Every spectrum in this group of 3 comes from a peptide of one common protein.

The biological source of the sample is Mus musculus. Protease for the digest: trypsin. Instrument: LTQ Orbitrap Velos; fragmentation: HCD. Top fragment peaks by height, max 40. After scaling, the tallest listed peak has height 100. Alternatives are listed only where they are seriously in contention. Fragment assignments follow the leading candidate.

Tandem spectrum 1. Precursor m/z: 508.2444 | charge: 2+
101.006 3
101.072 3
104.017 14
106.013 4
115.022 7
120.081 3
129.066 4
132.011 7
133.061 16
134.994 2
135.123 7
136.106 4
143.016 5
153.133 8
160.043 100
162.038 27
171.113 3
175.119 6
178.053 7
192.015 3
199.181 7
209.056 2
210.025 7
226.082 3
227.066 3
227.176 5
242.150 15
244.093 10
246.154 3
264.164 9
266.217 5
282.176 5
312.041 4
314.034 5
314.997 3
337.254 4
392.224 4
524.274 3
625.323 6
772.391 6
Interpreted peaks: Imm-Q 101.072 | Imm-F 120.081 | y1-H2O 135.123 | y1-NH3 136.106 | y1 153.133 | b2-H2O 226.082 | b2-NH3 227.066 | b2 244.093 | y2-NH3 264.164 | y3-NH3 392.224 | y4 524.274 | y5 625.323 | y6 772.391
Putative peptide: DQFTDQQK(+6.02) [confident, 99%]

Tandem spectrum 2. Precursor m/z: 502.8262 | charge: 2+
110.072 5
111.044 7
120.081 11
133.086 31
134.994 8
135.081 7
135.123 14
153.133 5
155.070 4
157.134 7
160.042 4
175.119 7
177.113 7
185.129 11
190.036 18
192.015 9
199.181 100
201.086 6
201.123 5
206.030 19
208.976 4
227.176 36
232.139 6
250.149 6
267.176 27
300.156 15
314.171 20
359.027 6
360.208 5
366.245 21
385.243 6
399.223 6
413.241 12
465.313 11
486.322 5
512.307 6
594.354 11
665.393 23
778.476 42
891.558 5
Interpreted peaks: y1-H2O 135.123 | y1 153.133 | internal-IA-CO 157.134 | internal-IA 185.129 | a2 199.181 | internal-AE 201.086 | b2 227.176 | y2-NH3 250.149 | y2 267.176 | internal-AEV 300.156 | internal-IAE 314.171 | y3 366.245 | internal-AEVV 399.223 | internal-IAEV 413.241 | y4 465.313 | y5 594.354 | y6 665.393 | y7 778.476 | y8 891.558
Putative peptide: IIIAEVVNK(+6.02) [confident, 99%]

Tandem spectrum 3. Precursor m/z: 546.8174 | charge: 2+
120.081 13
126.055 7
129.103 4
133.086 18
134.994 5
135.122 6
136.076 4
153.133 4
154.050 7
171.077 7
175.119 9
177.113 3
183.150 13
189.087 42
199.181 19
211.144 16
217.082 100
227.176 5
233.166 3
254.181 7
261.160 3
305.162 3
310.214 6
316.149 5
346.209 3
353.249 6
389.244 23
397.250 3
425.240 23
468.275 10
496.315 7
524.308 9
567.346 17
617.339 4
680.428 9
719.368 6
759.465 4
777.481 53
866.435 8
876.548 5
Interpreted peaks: y1-H2O 135.122 | y1 153.133 | internal-PL-CO 183.150 | a2 189.087 | internal-PL 211.144 | b2 217.082 | y2 254.181 | internal-VPL 310.214 | b3 316.149 | y3 353.249 | y7++ 389.244 | internal-PLVD 425.240 | y4 468.275 | internal-PLVDV 524.308 | y5 567.346 | y6 680.428 | y7-H2O 759.465 | y7 777.481 | y8 876.548
Putative peptide: SEVPLVDVTK(+6.02) [confident, 99%]

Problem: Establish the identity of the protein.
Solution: Unconventional myosin-Ib (Myo1b, P46735).

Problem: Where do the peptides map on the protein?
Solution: DQFTDQQK (899-906), IIIAEVVNK (958-966), SEVPLVDVTK (998-1007).

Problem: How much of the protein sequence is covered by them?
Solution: The protein has 1107 residues and they cover 27 of them (2%).